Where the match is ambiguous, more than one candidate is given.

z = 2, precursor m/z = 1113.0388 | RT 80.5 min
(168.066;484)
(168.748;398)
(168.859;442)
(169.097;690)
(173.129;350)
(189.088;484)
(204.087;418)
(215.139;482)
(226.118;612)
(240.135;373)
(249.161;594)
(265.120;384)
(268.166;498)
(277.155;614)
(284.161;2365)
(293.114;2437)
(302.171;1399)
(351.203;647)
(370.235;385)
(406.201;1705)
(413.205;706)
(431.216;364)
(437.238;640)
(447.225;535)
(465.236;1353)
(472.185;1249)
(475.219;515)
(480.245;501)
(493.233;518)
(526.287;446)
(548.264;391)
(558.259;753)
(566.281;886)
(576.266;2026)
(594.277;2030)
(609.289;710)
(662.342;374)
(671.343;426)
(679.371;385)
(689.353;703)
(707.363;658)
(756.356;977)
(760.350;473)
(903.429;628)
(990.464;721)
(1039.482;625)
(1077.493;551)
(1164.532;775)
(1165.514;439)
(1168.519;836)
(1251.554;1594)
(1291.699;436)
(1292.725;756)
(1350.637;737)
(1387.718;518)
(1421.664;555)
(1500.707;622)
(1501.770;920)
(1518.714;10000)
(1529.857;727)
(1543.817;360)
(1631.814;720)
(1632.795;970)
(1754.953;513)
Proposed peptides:
#1 TSLYEIPAVSSSSFFEEFGK, probability 0.99
Chemical formula: C103H149N21O34 | Calculated mass: 2224.0576 Da | Backbone bonds with an ion: 16 of 19 | From protein: Inhibitor of Bruton tyrosine kinase (IBTK, Q9P2D0) | Measured neutral mass: 2224.063 Da
Annotation:
(168.066;484) unassigned
(168.748;398) unassigned
(168.859;442) unassigned
(169.097;690) internal-PA
(173.129;350) unassigned
(189.088;484) b2+
(204.087;418) unassigned
(215.139;482) unassigned
(226.118;612) unassigned
(240.135;373) unassigned
(249.161;594) internal-LY-CO
(265.120;384) internal-YE-CO
(268.166;498) internal-PAV
(277.155;614) internal-LY
(284.161;2365) b3-H2O+
(293.114;2437) internal-YE
(302.171;1399) b3+
(351.203;647) y3+
(370.235;385) unassigned
(406.201;1705) internal-LYE
(413.205;706) unassigned
(431.216;364) unassigned
(437.238;640) a4+
(447.225;535) b4-H2O+
(465.236;1353) b4+
(472.185;1249) unassigned
(475.219;515) unassigned
(480.245;501) y4+
(493.233;518) internal-SLYE
(526.287;446) unassigned
(548.264;391) unassigned
(558.259;753) unassigned
(566.281;886) a5+
(576.266;2026) b5-H2O+
(594.277;2030) b5+
(609.289;710) y5+
(662.342;374) unassigned
(671.343;426) unassigned
(679.371;385) a6+
(689.353;703) b6-H2O+
(707.363;658) b6+
(756.356;977) y6+
(760.350;473) unassigned
(903.429;628) y7+
(990.464;721) y8+
(1039.482;625) unassigned
(1077.493;551) y9+
(1164.532;775) y10+
(1165.514;439) unassigned
(1168.519;836) unassigned
(1251.554;1594) y11+
(1291.699;436) unassigned
(1292.725;756) unassigned
(1350.637;737) y12+
(1387.718;518) unassigned
(1421.664;555) y13+
(1500.707;622) y14-H2O+
(1501.770;920) unassigned
(1518.714;10000) y14+
(1529.857;727) unassigned
(1543.817;360) unassigned
(1631.814;720) y15+
(1632.795;970) unassigned
(1754.953;513) unassigned

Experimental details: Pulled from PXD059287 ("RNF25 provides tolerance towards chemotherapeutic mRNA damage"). Source organism: Homo sapiens. Conditions of this sample: strain: HAP1; material: cells; dose: 5 µM; time: 4 hours; extract: diGly (ubiquitin remnant) peptide enrichment. Protein cleavage by trypsin. Tandem mass spectra were obtained on Q Exactive Plus by means of HCD fragmentation.